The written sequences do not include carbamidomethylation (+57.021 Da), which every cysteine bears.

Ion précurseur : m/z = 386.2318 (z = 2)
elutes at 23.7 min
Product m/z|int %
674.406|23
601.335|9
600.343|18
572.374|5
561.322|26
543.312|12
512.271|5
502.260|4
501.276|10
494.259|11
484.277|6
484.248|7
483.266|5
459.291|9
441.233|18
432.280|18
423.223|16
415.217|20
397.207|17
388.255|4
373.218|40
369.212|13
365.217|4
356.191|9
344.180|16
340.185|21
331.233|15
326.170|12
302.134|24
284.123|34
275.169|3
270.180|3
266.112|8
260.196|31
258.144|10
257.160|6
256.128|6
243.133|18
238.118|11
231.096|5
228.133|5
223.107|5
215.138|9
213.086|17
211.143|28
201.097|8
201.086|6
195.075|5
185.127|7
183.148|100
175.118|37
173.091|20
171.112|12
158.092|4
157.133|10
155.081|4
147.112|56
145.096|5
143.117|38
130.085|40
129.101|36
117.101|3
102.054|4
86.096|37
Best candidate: PIETAIK
Posterior probability: 0.99
Modifications: none
Elemental formula: C35H62N8O11
Bonds covered: 6 of 6
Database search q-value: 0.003
Measured neutral mass: 770.449 Da
Termini: one end was not made by the enzyme
Peak assignments: a2 (183.148) | y1 (147.112) | y1-NH3 (130.085) | immonium L/I (86.096) | y1-H2O (129.101) | internal ETA-H2O (284.123) | y2 (260.196) | b2 (211.143) | y5 (561.322) | internal ETA (302.134) | y6 (674.406) | b3 (340.185) | internal IETA (415.217) | internal TA (173.091) | y4 (432.280) | internal IE (243.133) | b4 (441.233) | internal ET-H2O (213.086) | internal IET (344.180) | b4-H2O (423.223) | y3 (331.233) | y5-H2O (543.312) | internal IET-H2O (326.170) | b5-H2O (494.259) | internal AI-CO (157.133) | internal IE-CO (215.138) | internal AI (185.127) | a5 (484.277) | b5 (512.271) | internal ET (231.096) | internal TA-CO (145.096) | internal TA-H2O (155.081) | immonium E (102.054)

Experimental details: The digest was prepared with trypsin. Measured on Orbitrap Fusion Lumos (HCD).